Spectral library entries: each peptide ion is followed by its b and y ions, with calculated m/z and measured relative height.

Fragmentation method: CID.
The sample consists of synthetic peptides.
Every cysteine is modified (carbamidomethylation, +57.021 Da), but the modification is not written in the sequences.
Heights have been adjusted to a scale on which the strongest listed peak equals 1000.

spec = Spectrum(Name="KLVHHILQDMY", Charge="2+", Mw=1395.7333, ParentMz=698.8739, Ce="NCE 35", MZ=np.array([608.337, 542.817, 841.541, 728.457, 969.599, 919.434, 1084.626, 485.303, 478.314, 1056.493, 615.373, 669.291, 556.207, 313.122, 1155.562, 341.255, 421.274, 460.221, 634.826, 782.375, 1268.646, 242.186]), h=np.array([1000, 550, 190, 160, 120, 110, 110, 90, 80, 80, 60, 60, 50, 40, 30, 20, 20, 20, 20, 20, 20, 10]), annotation=["b10(2+)", "b9(2+)", "b7", "b6", "b8", "y7", "b9", "b8(2+)", "b4", "y8", "b5", "y5", "y4", "y2", "y9", "b3", "b7(2+)", "y7(2+)", "y10(2+)", "y6", "y10", "b2"])

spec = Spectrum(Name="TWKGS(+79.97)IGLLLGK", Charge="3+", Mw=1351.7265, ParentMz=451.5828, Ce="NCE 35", MZ=np.array([533.307, 430.302, 640.249, 626.347, 317.218, 357.250, 600.408, 288.134, 543.386, 204.134, 272.197, 713.492, 147.113, 215.655, 405.681, 440.749, 416.229, 377.170, 518.765, 810.355, 300.708, 473.251, 575.307, 923.439, 320.628, 462.223, 603.818, 159.113, 208.618, 1036.523]), h=np.array([1000, 920, 880, 650, 510, 400, 360, 270, 220, 140, 130, 120, 110, 110, 110, 90, 80, 70, 70, 70, 50, 50, 50, 50, 40, 40, 40, 30, 20, 20]), annotation=["y10(2+)", "y4", "b5", "y11(2+)", "y3", "y7(2+)", "y6", "b2", "y5", "y2", "y5(2+)", "y7", "y1", "y4(2+)", "b7(2+)", "y8(2+)", "b3", "b6(2+)", "b9(2+)", "b7", "y6(2+)", "b4", "b10(2+)", "b8", "b5(2+)", "b8(2+)", "b11(2+)", "y3(2+)", "b3(2+)", "b9"])

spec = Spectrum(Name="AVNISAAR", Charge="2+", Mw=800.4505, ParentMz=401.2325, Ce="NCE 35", MZ=np.array([631.352, 171.113, 316.180, 285.156, 517.309, 317.193, 175.119, 485.272, 246.156, 365.714, 404.225, 556.309, 627.346]), h=np.array([1000, 310, 300, 290, 230, 180, 150, 120, 70, 70, 40, 40, 30]), annotation=["y6", "b2", "y6(2+)", "b3", "y5", "y3", "y1", "b5", "y2", "y7(2+)", "y4", "b6", "b7"])

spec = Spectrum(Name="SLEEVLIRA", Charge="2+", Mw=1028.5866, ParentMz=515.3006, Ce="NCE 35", MZ=np.array([470.777, 471.785, 472.324, 359.240, 246.156, 784.445, 829.478, 671.361, 558.277, 415.243, 459.209, 700.435, 571.393, 201.123, 330.166]), h=np.array([1000, 490, 190, 140, 120, 120, 110, 100, 90, 70, 70, 70, 50, 40, 30]), annotation=["b8(2+)", "y8(2+)", "y4", "y3", "y2", "b7", "y7", "b6", "b5", "y7(2+)", "b4", "y6", "y5", "b2", "b3"])

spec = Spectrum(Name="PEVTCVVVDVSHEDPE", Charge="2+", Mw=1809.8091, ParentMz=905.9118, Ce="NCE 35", MZ=np.array([783.859, 1566.710, 785.386, 884.455, 832.385, 927.369, 1026.438, 1125.506, 713.274, 999.482, 812.342, 686.318, 1098.550, 626.242, 857.385, 1224.574, 726.345, 1384.605, 1451.683, 427.219, 1185.582, 1485.653, 326.171, 587.249, 661.824, 792.864, 1322.641, 360.140, 692.806, 743.330, 489.183, 612.791, 1584.721]), h=np.array([1000, 810, 420, 390, 360, 350, 330, 300, 250, 200, 180, 150, 130, 100, 100, 100, 90, 90, 70, 60, 60, 60, 50, 50, 40, 40, 40, 30, 30, 30, 20, 20, 20]), annotation=["b14(2+)", "b14", "b7", "b8", "b15(2+)", "y8", "y9", "y10", "y6", "b9", "y7", "b6", "b10", "y5", "y15(2+)", "y11", "b13(2+)", "y12", "b13", "b4", "b11", "y13", "b3", "b5", "b12(2+)", "y14(2+)", "b12", "y3", "y12(2+)", "y13(2+)", "y4", "y11(2+)", "y14"])

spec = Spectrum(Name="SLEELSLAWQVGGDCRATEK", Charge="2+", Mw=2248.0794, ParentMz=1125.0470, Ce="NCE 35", MZ=np.array([1092.510, 993.442, 764.372, 1406.648, 1477.685, 1220.569, 960.468, 1677.801, 1024.989, 1590.769, 895.946, 1051.994, 1029.525, 1256.652, 936.420, 839.404, 879.399, 843.446, 1081.531, 987.473, 1485.722, 659.325, 739.346, 1801.854, 459.209, 772.409, 795.888, 901.431, 1872.891, 1973.939, 572.293, 1313.674, 377.203, 448.240, 604.341, 703.828, 1157.584, 1370.695]), h=np.array([1000, 570, 440, 410, 370, 230, 160, 140, 130, 130, 120, 120, 100, 100, 90, 80, 80, 70, 70, 60, 60, 50, 50, 50, 40, 40, 40, 40, 40, 40, 30, 30, 20, 20, 20, 20, 20, 20]), annotation=["y10", "y9", "y6", "y12", "y13", "y11", "y17(2+)", "y15", "y18(2+)", "y14", "y16(2+)", "b19(2+)", "b9", "b11", "y8", "y15(2+)", "y7", "b8", "y19(2+)", "b18(2+)", "b14", "b6", "y13(2+)", "b16", "b4", "b7", "y14(2+)", "b16(2+)", "b17", "b18", "b5", "b12", "y3", "y4", "y5", "y12(2+)", "b10", "b13"])

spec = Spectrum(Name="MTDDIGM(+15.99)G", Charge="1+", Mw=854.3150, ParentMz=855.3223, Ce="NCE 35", MZ=np.array([576.233, 780.290, 633.255, 463.149, 623.234, 393.180, 508.207, 280.096, 724.282, 348.122]), h=np.array([1000, 970, 330, 300, 200, 180, 110, 90, 50, 40]), annotation=["b5", "b7", "b6", "b4", "y6", "y4", "y5", "y3", "y7", "b3"])

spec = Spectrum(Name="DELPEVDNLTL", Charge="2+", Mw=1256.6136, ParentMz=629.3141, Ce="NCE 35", MZ=np.array([683.325, 575.304, 900.467, 358.161, 245.077, 1025.479, 1126.526, 584.256, 674.372, 798.352, 233.150, 460.277, 1013.551, 912.395, 455.214, 803.415, 346.234]), h=np.array([1000, 740, 730, 280, 250, 240, 170, 140, 130, 130, 100, 80, 70, 60, 40, 30, 20]), annotation=["b6", "y5", "y8", "b3", "b2", "b9", "b10", "b5", "y6", "b7", "y2", "y4", "y9", "b8", "b4", "y7", "y3"])

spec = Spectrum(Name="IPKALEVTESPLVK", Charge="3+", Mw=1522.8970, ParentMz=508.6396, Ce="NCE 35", MZ=np.array([705.914, 387.224, 672.393, 773.440, 543.350, 426.763, 751.471, 376.239, 491.284, 652.403, 436.758, 689.403, 456.318, 657.387, 534.800, 326.705, 639.869, 872.509, 852.519, 523.360, 211.144, 228.663, 246.181, 336.700, 147.113, 272.179, 410.276]), h=np.array([1000, 630, 580, 560, 440, 400, 360, 350, 310, 280, 190, 170, 120, 110, 80, 60, 60, 60, 40, 30, 20, 20, 20, 20, 10, 10, 10]), annotation=["y13(2+)", "y7(2+)", "y6", "y7", "y5", "b8(2+)", "b7", "b7(2+)", "b9(2+)", "b6", "y8(2+)", "b13(2+)", "y4", "y12(2+)", "b10(2+)", "b6(2+)", "b12(2+)", "y8", "b8", "b5", "b2", "y4(2+)", "y2", "y6(2+)", "y1", "y5(2+)", "b4"])

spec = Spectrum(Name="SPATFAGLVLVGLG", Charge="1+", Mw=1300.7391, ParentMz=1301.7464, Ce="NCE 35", MZ=np.array([1226.714, 1056.609, 1113.630, 957.540, 844.456, 745.388, 727.471, 557.366, 945.577]), h=np.array([1000, 590, 300, 260, 170, 70, 40, 10, 10]), annotation=["b13", "b11", "b12", "b10", "b9", "b8", "y8", "y6", "y10"])